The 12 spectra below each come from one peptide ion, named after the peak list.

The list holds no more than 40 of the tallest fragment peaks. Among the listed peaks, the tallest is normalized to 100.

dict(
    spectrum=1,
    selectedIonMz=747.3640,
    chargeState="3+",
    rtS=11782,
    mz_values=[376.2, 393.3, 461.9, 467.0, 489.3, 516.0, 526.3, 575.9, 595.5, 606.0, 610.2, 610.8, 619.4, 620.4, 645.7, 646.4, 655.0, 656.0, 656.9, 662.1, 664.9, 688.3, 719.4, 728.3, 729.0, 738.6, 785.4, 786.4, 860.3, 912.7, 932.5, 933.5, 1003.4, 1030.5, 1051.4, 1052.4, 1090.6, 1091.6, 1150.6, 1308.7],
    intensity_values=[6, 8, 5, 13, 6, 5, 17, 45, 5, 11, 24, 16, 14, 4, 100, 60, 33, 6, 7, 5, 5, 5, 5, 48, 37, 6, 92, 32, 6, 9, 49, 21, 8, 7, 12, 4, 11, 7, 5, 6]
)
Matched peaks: {"688.3": "y6", "785.4": "y7", "393.3": "y7++", "932.5": "y8", "467.0": "y8++", "1003.4": "y9", "1090.6": "y10", "595.5": "y11++", "1051.4": "b7", "526.3": "b7++", "1150.6": "b8", "575.9": "b8++", "619.4": "b9++", "1308.7": "b10", "655.0": "b10++", "728.3": "b11++", "912.7": "b15++", "610.2": "b9-H2O++", "645.7": "b10-H2O++", "719.4": "b11-H2O++", "786.4": "y7 isotope", "933.5": "y8 isotope", "1052.4": "b7 isotope", "1091.6": "y10 isotope"}
Likeliest peptide: [+229.1629]-FNADNMEVSAFPGDVEIR [90%]
Theoretical neutral mass: 2239.0782 Da; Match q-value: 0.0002; Precursor neutral mass: 2239.070 Da

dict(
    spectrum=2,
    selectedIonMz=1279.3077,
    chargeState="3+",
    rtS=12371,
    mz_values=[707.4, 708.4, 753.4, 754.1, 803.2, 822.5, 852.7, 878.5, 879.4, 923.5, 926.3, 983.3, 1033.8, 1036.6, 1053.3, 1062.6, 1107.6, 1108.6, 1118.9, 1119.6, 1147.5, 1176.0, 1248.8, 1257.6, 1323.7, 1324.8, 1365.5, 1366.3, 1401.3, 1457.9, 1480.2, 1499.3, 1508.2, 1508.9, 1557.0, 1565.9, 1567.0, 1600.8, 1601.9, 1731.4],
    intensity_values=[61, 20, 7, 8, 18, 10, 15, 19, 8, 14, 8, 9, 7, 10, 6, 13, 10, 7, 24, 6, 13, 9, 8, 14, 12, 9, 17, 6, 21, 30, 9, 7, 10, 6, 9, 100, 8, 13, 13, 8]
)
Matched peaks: {"707.4": "y4", "822.5": "y5", "923.5": "y6", "1036.6": "y7", "1107.6": "y8", "1323.7": "y10", "1600.8": "y13", "1480.2": "y27++", "878.5": "b6", "1062.6": "b8", "753.4": "b13++", "803.2": "b14++", "852.7": "b15++", "926.3": "b16++", "983.3": "b17++", "1033.8": "b18++", "1118.9": "b20++", "1147.5": "b21++", "1176.0": "b22++", "1257.6": "b23++", "1365.5": "b25++", "1508.2": "b28++", "1053.3": "b19-H2O++", "708.4": "y4 isotope", "879.4": "b6 isotope", "1108.6": "y8 isotope", "1324.8": "y10 isotope", "1601.9": "y13 isotope"}
Likeliest peptide: [+229.1629]-GYSFGHPSSVAGEVVFNTGLGGYSEALTDPAYK[+229.1629] [99%]
Theoretical neutral mass: 3834.9147 Da; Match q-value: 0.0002; Precursor neutral mass: 3834.901 Da

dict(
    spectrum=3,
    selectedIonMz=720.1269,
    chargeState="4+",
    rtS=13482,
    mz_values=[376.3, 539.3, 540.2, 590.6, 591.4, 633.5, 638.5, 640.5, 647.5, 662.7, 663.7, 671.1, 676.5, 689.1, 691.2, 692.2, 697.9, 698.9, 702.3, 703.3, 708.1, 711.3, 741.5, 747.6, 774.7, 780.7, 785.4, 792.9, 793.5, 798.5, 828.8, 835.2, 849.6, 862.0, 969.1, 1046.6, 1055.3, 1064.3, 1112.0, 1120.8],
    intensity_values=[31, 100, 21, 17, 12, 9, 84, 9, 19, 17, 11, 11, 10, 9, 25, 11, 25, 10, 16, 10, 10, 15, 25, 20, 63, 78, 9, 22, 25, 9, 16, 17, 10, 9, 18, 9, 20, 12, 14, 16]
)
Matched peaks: {"376.3": "y1", "539.3": "y2", "638.5": "y3", "792.9": "y12++", "793.5": "b5", "697.9": "b11++", "1064.3": "b18++", "1120.8": "b19++", "689.1": "b11-H2O++", "862.0": "b14-H2O++", "969.1": "b16-H2O++", "1055.3": "b18-H2O++", "849.6": "y13++ or y5-NH3", "540.2": "y2 isotope"}
Likeliest peptide: [+229.1629]-SVTEFNGDTITNTMTLGDIVYK[+229.1629] [90%]
Theoretical neutral mass: 2876.4883 Da; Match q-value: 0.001; Precursor neutral mass: 2876.478 Da

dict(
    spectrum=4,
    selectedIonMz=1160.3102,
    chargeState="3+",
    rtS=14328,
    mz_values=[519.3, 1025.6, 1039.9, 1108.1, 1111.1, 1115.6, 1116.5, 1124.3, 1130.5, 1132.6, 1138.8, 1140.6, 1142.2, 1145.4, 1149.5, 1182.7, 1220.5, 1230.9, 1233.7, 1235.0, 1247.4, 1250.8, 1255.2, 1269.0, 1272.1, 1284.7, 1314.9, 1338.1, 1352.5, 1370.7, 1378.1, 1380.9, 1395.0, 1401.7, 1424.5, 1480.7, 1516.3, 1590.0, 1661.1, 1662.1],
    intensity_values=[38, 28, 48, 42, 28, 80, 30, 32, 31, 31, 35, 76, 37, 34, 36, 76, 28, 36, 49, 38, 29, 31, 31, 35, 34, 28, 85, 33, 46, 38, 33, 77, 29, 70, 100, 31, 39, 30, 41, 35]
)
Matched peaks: {"1115.6": "y9", "1401.7": "y12", "1352.5": "y21++", "1380.9": "y22++", "1424.5": "y23++", "1480.7": "y24++", "1516.3": "y25++", "1590.0": "y26++", "519.3": "b3", "1233.7": "b10", "1039.9": "b15++", "1182.7": "b18++", "1338.1": "b21++", "1395.0": "b22++", "1116.5": "y9 isotope"}
Likeliest peptide: [+229.1629]-AFAISGPFNVQFLVK[+229.1629]GNDVLVIEC[+57.0215]NLR [90%]
Theoretical neutral mass: 3477.9212 Da; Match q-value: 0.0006; Precursor neutral mass: 3477.909 Da

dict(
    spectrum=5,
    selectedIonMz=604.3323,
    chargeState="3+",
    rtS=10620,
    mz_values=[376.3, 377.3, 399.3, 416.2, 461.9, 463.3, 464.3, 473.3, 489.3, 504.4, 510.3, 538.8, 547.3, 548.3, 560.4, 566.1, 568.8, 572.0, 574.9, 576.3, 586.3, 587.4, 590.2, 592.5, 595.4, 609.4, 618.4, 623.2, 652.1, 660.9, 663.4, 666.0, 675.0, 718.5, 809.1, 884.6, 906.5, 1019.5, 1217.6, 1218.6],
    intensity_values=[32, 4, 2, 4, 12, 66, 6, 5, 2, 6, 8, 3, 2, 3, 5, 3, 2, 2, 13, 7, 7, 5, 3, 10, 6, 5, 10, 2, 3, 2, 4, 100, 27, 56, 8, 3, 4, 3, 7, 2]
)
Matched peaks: {"376.3": "y1", "463.3": "y2", "576.3": "y3", "663.4": "y4", "906.5": "b6", "1019.5": "b7", "510.3": "b7++", "574.9": "b8++", "618.4": "b9++", "675.0": "b10++", "718.5": "b11++", "1217.6": "b9-H2O", "609.4": "b9-H2O++", "666.0": "b10-H2O++", "377.3": "y1 isotope", "464.3": "y2 isotope", "1218.6": "b9-H2O isotope"}
Likeliest peptide: [+229.1629]-LSEMTDLESISK[+229.1629] [99%]
Theoretical neutral mass: 1809.9800 Da; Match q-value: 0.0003; Precursor neutral mass: 1809.975 Da

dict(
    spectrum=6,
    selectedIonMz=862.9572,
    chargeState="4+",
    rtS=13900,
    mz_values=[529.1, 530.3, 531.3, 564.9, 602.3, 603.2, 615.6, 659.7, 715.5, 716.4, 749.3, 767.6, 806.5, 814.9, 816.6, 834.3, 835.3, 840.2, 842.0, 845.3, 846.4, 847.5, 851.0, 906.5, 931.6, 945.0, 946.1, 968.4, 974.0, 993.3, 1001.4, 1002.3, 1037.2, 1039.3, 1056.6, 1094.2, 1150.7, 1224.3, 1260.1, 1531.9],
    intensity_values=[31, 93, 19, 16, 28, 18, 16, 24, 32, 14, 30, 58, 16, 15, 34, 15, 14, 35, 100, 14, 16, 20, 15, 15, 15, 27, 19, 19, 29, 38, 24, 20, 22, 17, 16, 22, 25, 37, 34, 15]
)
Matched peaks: {"530.3": "y3", "715.5": "y5", "931.6": "y7", "564.9": "b5++", "945.0": "b12++", "1001.4": "b13++", "1037.2": "b14++", "1094.2": "b15++", "1150.7": "b16++", "1224.3": "b17++", "1260.1": "b18++", "531.3": "y3 isotope", "716.4": "y5 isotope"}
Likeliest peptide: [+229.1629]-YSQK[+229.1629]YPDFGC[+57.0215]ALLANLFASEGQPGK[+229.1629] [90%]
Theoretical neutral mass: 3447.8105 Da; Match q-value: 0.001; Precursor neutral mass: 3447.800 Da

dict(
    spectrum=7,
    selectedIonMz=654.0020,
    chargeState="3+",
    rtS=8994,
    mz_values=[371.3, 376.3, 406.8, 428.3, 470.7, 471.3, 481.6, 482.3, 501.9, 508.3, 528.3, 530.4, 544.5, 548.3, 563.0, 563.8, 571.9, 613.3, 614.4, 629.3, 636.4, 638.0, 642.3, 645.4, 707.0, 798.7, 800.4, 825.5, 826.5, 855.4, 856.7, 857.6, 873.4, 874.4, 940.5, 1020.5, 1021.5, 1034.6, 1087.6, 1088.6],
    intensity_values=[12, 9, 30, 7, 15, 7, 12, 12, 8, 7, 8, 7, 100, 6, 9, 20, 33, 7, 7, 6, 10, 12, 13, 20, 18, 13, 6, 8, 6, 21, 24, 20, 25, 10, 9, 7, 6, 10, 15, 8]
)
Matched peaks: {"548.3": "y6", "873.4": "y9", "1020.5": "y10", "613.3": "b4", "406.8": "b6++", "940.5": "b7", "1087.6": "b8", "544.5": "b8++", "707.0": "b11++", "530.4": "y6-H2O", "629.3": "y7-H2O", "855.4": "y9-H2O", "428.3": "y9-H2O++", "874.4": "y9 isotope", "1021.5": "y10 isotope", "1088.6": "b8 isotope"}
Likeliest peptide: [+229.1629]-ASPQQAQFPEVGSGVQT [90%]
Theoretical neutral mass: 1958.9901 Da; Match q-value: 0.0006; Precursor neutral mass: 1958.984 Da

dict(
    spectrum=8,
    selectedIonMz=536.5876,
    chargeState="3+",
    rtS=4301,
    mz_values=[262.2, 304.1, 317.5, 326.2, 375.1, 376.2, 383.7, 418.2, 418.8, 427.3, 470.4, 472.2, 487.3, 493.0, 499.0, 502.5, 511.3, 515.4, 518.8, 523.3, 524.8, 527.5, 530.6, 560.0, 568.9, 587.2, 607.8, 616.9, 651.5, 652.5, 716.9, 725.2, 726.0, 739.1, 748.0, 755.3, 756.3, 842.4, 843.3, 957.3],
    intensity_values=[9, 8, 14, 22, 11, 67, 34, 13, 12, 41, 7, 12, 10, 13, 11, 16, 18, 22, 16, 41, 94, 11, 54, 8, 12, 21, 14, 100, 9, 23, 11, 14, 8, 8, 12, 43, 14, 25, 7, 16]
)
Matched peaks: {"376.2": "y1", "523.3": "y2", "262.2": "y2++", "326.2": "y3++", "383.7": "y4++", "427.3": "y5++", "511.3": "y7++", "568.9": "y8++", "748.0": "y11++", "499.0": "y11+++", "472.2": "b4", "587.2": "b5", "755.3": "b7", "842.4": "b8", "957.3": "b9", "616.9": "b11++", "560.0": "y8-H2O++", "739.1": "y11-H2O++", "470.4": "b9-H2O++", "607.8": "b11-H2O++", "530.6": "precursor-H2O+++", "756.3": "b7 isotope", "843.3": "b8 isotope"}
Likeliest peptide: [+42.0106]-ADSRDPASDQM[+15.9949]K[+229.1629] [99%]
Theoretical neutral mass: 1606.7460 Da; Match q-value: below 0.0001; Precursor neutral mass: 1606.741 Da

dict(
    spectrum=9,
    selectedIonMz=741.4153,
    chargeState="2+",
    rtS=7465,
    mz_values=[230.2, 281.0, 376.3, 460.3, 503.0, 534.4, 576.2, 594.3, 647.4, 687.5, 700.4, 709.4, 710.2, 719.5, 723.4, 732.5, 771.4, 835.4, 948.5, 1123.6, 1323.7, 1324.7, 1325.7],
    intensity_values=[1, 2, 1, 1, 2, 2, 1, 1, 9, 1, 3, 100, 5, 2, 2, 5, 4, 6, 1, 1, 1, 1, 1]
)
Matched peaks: {"376.3": "y1", "534.4": "y3", "647.4": "y4", "835.4": "b5", "948.5": "b6", "732.5": "precursor-H2O++"}
Likeliest peptide: [+229.1629]-ETLM[+15.9949]DLGTK[+229.1629] [90%]
Theoretical neutral mass: 1480.8213 Da; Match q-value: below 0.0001; Precursor neutral mass: 1480.816 Da

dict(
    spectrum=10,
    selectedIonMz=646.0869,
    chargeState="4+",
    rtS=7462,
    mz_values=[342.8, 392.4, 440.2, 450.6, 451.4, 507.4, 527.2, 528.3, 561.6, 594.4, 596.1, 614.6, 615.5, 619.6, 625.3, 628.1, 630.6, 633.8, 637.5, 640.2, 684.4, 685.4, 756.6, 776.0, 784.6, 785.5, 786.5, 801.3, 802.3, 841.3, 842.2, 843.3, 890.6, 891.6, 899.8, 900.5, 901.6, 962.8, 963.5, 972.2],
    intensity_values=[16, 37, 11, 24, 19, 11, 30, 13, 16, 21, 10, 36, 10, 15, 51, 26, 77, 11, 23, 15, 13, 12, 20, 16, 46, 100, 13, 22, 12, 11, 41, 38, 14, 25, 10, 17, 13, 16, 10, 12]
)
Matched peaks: {"440.2": "y4", "527.2": "y5", "640.2": "y6", "756.6": "y15++", "841.3": "y17++", "801.3": "b6", "900.5": "b7", "899.8": "b16++", "684.4": "b5-H2O", "784.6": "y16++ or y8", "890.6": "b16-H2O++ or y18++", "528.3": "y5 isotope", "802.3": "b6 isotope"}
Likeliest peptide: [+229.1629]-NGTISVVLGGDHSM[+15.9949]AIGSISGHAR [90%]
Theoretical neutral mass: 2580.3281 Da; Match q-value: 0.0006; Precursor neutral mass: 2580.318 Da

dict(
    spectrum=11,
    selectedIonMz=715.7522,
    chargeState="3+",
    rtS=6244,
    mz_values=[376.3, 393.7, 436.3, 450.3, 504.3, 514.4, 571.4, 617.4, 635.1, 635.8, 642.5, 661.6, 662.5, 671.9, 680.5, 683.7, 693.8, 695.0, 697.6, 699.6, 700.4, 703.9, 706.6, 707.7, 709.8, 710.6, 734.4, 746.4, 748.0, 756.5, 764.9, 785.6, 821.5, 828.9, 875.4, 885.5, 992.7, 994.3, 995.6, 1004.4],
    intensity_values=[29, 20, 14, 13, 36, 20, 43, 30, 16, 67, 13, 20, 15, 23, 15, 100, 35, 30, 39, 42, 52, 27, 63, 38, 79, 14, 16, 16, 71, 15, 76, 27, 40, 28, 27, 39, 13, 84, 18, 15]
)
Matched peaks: {"376.3": "y1", "504.3": "y2", "617.4": "y3", "746.4": "y4", "875.4": "y5", "1004.4": "y6", "680.5": "y9++", "393.7": "b3++", "450.3": "b4++", "514.4": "b5++", "571.4": "b6++", "635.8": "b7++", "700.4": "b8++", "764.9": "b9++", "821.5": "b10++", "885.5": "b11++", "709.8": "precursor-H2O+++"}
Likeliest peptide: [+229.1629]-K[+229.1629]AQLQNEEELQK[+229.1629] [99%]
Theoretical neutral mass: 2144.2410 Da; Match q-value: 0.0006; Precursor neutral mass: 2144.235 Da

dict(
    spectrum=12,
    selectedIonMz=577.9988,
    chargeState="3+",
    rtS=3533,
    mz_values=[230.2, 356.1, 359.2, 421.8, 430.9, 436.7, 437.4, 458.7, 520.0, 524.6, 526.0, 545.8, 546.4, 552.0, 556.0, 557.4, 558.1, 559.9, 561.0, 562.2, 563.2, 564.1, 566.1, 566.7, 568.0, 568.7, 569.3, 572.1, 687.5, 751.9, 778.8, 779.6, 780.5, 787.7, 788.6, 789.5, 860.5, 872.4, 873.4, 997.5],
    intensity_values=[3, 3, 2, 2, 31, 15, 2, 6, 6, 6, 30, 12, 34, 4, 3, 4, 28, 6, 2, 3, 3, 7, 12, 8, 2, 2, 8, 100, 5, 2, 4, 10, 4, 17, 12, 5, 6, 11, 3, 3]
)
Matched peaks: {"860.5": "y6", "430.9": "y6++", "687.5": "y12++", "458.7": "y12+++", "359.2": "b1", "872.4": "b7", "436.7": "b7++", "779.6": "b12++", "572.1": "precursor-H2O+++", "873.4": "b7 isotope"}
Likeliest peptide: [+229.1629]-EAGGRGDASGLK[+229.1629]R [90%]
Theoretical neutral mass: 1730.9793 Da; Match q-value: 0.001; Precursor neutral mass: 1730.975 Da

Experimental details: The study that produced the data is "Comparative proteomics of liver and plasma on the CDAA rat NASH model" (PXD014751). Taxonomy: Rattus norvegicus. Sample details: strain: Han Wistar (RjHan:WI); time: 12 weeks on diet; diet: CDAA and CSAA animals mixed in one TMT plex. Digested with trypsin. Acquired on Orbitrap Fusion Lumos with CID. Fragment m/z values are accurate only to about 0.5.